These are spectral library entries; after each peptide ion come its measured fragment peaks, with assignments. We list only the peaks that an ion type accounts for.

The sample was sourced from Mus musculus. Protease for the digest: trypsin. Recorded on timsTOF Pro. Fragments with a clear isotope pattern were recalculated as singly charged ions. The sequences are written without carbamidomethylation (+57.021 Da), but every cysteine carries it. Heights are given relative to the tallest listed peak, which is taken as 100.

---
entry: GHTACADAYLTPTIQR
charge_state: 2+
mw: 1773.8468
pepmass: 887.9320
mz: [1774.841, 614.361, 828.493, 1177.608, 527.202, 713.266, 1248.668, 367.171, 278.124, 715.407, 800.881]
intensity: [100, 24, 20, 15, 11, 8, 6, 6, 6, 4, 4]
annotation: ["p", "y5", "y7", "y10", "b5", "b7", "y11", "b4", "b3-H2O", "y6", "b15++"]
Conf.: 0.98